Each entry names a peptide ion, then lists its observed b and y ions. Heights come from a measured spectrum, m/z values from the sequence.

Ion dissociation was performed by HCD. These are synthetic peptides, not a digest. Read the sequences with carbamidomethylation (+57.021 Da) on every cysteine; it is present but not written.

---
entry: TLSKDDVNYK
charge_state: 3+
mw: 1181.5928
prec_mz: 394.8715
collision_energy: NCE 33
ms2:
  147.113: 50.0  # y(1)
  215.139: 9.0  # b(2)
  310.176: 59.0  # y(2)
  424.219: 52.0  # y(3)
  441.222: 30.0  # y(7)^2
  484.738: 38.0  # y(8)^2
  523.287: 31.0  # y(4)
  541.280: 5.0  # y(9)^2
  638.314: 26.0  # y(5)
  660.320: 6.0  # b(6)
  753.341: 100.0  # y(6)
  873.431: 1.0  # b(8)
  881.436: 9.0  # y(7)
  968.468: 9.0  # y(8)

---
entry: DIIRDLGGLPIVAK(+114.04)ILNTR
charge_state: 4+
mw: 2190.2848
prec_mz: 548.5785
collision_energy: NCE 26
ms2:
  175.119: 3.0  # y(1)
  229.118: 9.0  # b(2)
  276.167: 4.0  # y(2)
  390.210: 12.0  # y(3)
  413.591: 33.0  # y(10)^3
  420.732: 7.0  # b(8)^2
  465.280: 7.0  # y(7)^2
  477.274: 4.0  # b(9)^2
  503.294: 13.0  # y(4)
  514.814: 9.0  # y(8)^2
  571.356: 4.0  # y(9)^2
  613.330: 4.0  # b(5)
  616.378: 10.0  # y(5)
  617.371: 7.0  # y(16)^3
  619.883: 100.0  # y(10)^2
  655.065: 29.0  # y(17)^3
  726.414: 8.0  # b(6)
  733.446: 12.0  # y(13)^2
  840.457: 44.0  # b(8)
  929.553: 8.0  # y(7)
  953.541: 29.0  # b(9)
  1028.621: 7.0  # y(8)

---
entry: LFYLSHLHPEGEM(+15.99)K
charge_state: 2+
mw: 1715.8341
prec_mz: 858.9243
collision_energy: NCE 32
ms2:
  147.113: 14.0  # y(1)
  261.160: 87.0  # b(2)
  294.148: 34.0  # y(2)
  424.223: 45.0  # b(3)
  480.212: 20.0  # y(4)
  590.774: 12.0  # y(10)^2
  706.308: 100.0  # y(6)
  728.848: 23.0  # y(12)^2
  761.398: 33.0  # b(6)
  843.367: 28.0  # y(7)
  874.482: 44.0  # b(7)
  956.451: 23.0  # y(8)
  1011.541: 53.0  # b(8)
  1180.542: 39.0  # y(10)
  1237.636: 11.0  # b(10)
  1293.626: 16.0  # y(11)
  1294.658: 12.0  # b(11)
  1423.700: 16.0  # b(12)
  1456.689: 17.0  # y(12)

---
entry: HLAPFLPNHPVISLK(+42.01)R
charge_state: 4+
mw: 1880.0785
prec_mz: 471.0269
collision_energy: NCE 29
ms2:
  175.119: 5.0  # y(1)
  251.150: 32.0  # b(2)
  322.187: 34.0  # b(3)
  345.224: 6.0  # y(2)
  401.572: 6.0  # y(10)^3
  419.240: 10.0  # b(4)
  427.777: 8.0  # y(7)^2
  458.309: 5.0  # y(3)
  496.306: 20.0  # y(8)^2
  545.341: 22.0  # y(4)
  553.327: 6.0  # y(9)^2
  566.309: 100.0  # b(5)
  601.854: 83.0  # y(10)^2
  612.338: 1.0  # b(11)^2
  658.425: 21.0  # y(5)
  679.393: 6.0  # b(6)
  757.493: 8.0  # y(6)
  854.546: 93.0  # y(7)
  991.605: 8.0  # y(8)

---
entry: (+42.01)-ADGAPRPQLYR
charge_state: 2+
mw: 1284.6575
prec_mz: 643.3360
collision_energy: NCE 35
ms2:
  175.119: 24.0  # y(1)
  229.082: 13.0  # b(2)
  286.103: 33.0  # b(3)
  338.182: 2.0  # y(2)
  338.692: 2.0  # y(5)^2
  357.140: 4.0  # b(4)
  451.266: 2.0  # y(3)
  465.269: 7.0  # y(7)^2
  500.788: 1.0  # y(8)^2
  529.299: 100.0  # y(9)^2
  579.325: 1.0  # y(4)
  586.812: 4.0  # y(10)^2
  610.294: 4.0  # b(6)
  676.378: 22.0  # y(5)
  835.406: 4.0  # b(8)
  948.490: 5.0  # b(9)
  1111.553: 5.0  # b(10)

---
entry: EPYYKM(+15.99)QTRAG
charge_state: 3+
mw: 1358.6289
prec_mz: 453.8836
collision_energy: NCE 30
ms2:
  303.178: 9.0  # y(3)
  340.163: 4.0  # y(6)^2
  404.211: 100.0  # y(7)^2
  485.742: 89.0  # y(8)^2
  532.284: 28.0  # y(5)
  567.274: 62.0  # y(9)^2
  615.800: 3.0  # y(10)^2
  679.319: 30.0  # y(6)
  681.324: 2.0  # b(5)
  807.414: 9.0  # y(7)
  970.477: 1.0  # y(8)

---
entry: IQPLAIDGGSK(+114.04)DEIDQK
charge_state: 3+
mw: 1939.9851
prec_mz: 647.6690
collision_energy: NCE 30
ms2:
  147.113: 15.0  # y(1)
  242.150: 66.0  # b(2)
  275.171: 26.0  # y(2)
  390.198: 20.0  # y(3)
  503.282: 11.0  # y(4)
  595.786: 7.0  # y(10)^2
  632.325: 15.0  # y(5)
  653.299: 15.0  # y(11)^2
  709.842: 12.0  # y(12)^2
  745.360: 23.0  # y(13)^2
  747.352: 11.0  # y(6)
  801.902: 8.0  # y(14)^2
  850.429: 100.0  # y(15)^2
  989.490: 9.0  # y(7)
  1076.522: 5.0  # y(8)
  1133.543: 5.0  # y(9)
  1190.565: 22.0  # y(10)
  1305.592: 26.0  # y(11)
  1418.676: 6.0  # y(12)
  1489.713: 7.0  # y(13)

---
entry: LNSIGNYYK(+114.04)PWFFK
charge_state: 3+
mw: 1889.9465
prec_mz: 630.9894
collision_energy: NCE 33
ms2:
  147.113: 13.0  # y(1)
  228.134: 22.0  # b(2)
  294.181: 19.0  # y(2)
  315.166: 13.0  # b(3)
  362.694: 6.0  # y(5)^2
  441.250: 22.0  # y(3)
  483.763: 4.0  # y(6)^2
  485.272: 3.0  # b(5)
  565.295: 4.0  # y(7)^2
  599.315: 1.0  # b(6)
  627.329: 11.0  # y(4)
  646.827: 2.0  # y(8)^2
  703.848: 2.0  # y(9)^2
  724.382: 100.0  # y(5)
  732.359: 4.0  # y(10)^2
  762.378: 2.0  # b(7)
  788.901: 1.0  # y(11)^2
  872.928: 1.0  # b(13)^2
  925.441: 2.0  # b(8)
  966.520: 20.0  # y(6)
  1129.583: 12.0  # y(7)
  1292.646: 5.0  # y(8)
  1406.689: 1.0  # y(9)
  1463.711: 7.0  # y(10)

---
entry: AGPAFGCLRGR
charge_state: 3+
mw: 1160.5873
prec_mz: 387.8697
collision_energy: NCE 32
ms2:
  129.066: 4.0  # b(2)
  175.119: 3.0  # y(1)
  226.119: 5.0  # b(3)
  232.140: 3.0  # y(2)
  331.182: 1.0  # y(5)^2
  359.693: 16.0  # y(6)^2
  388.242: 1.0  # y(3)
  433.227: 61.0  # y(7)^2
  468.745: 100.0  # y(8)^2
  517.272: 12.0  # y(9)^2
  545.782: 6.0  # y(10)^2
  718.378: 1.0  # y(6)

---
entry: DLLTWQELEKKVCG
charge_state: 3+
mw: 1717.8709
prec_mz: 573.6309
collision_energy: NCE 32
ms2:
  229.118: 75.0  # b(2)
  236.070: 39.0  # y(2)
  335.138: 7.0  # y(3)
  342.202: 12.0  # b(3)
  417.231: 4.0  # y(7)^2
  463.233: 13.0  # y(4)
  545.782: 17.0  # y(9)^2
  591.328: 14.0  # y(5)
  638.821: 59.0  # y(10)^2
  689.345: 100.0  # y(11)^2
  720.371: 10.0  # y(6)
  745.887: 80.0  # y(12)^2
  833.455: 12.0  # y(7)
  962.498: 16.0  # y(8)
  1090.556: 9.0  # y(9)

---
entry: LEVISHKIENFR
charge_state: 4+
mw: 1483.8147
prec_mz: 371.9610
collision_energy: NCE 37
ms2:
  175.119: 45.0  # y(1)
  243.134: 24.0  # b(2)
  322.187: 22.0  # y(2)
  342.202: 4.0  # b(3)
  403.730: 7.0  # y(6)^2
  404.240: 2.0  # b(7)^2
  436.230: 29.0  # y(3)
  472.259: 27.0  # y(7)^2
  515.775: 17.0  # y(8)^2
  565.273: 53.0  # y(4)
  678.357: 100.0  # y(5)
  806.452: 95.0  # y(6)
  943.511: 4.0  # y(7)
  1030.543: 3.0  # y(8)

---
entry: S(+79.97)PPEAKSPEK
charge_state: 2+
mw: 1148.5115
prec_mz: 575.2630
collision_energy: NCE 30
ms2:
  147.113: 14.0  # y(1)
  373.208: 10.0  # y(3)
  443.237: 21.0  # y(8)^2
  460.240: 7.0  # y(4)
  491.764: 100.0  # y(9)^2
  588.335: 6.0  # y(5)
  659.372: 13.0  # y(6)
  788.415: 35.0  # y(7)
  885.468: 49.0  # y(8)

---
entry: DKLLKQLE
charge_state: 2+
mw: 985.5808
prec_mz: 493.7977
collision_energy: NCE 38
ms2:
  148.060: 100.0  # y(1)
  244.129: 82.0  # b(2)
  261.145: 38.5  # y(2)
  357.213: 73.1  # b(3)
  363.729: 9.0  # b(6)^2
  389.203: 25.6  # y(3)
  420.271: 2.6  # b(7)^2
  436.284: 7.7  # y(7)^2
  470.297: 35.9  # b(4)
  517.298: 64.1  # y(4)
  598.392: 10.3  # b(5)
  630.382: 35.9  # y(5)
  726.451: 21.8  # b(6)
  743.466: 21.8  # y(6)
  839.535: 1.3  # b(7)

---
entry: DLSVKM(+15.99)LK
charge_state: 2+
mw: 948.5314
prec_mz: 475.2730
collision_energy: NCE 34
ms2:
  147.113: 100.0  # y(1)
  229.118: 32.7  # b(2)
  260.197: 26.9  # y(2)
  316.150: 9.6  # b(3)
  361.217: 34.6  # y(6)^2
  407.232: 15.4  # y(3)
  417.760: 17.3  # y(7)^2
  535.327: 28.9  # y(4)
  543.314: 3.8  # b(5)
  634.396: 13.5  # y(5)
  690.349: 5.8  # b(6)
  721.428: 46.1  # y(6)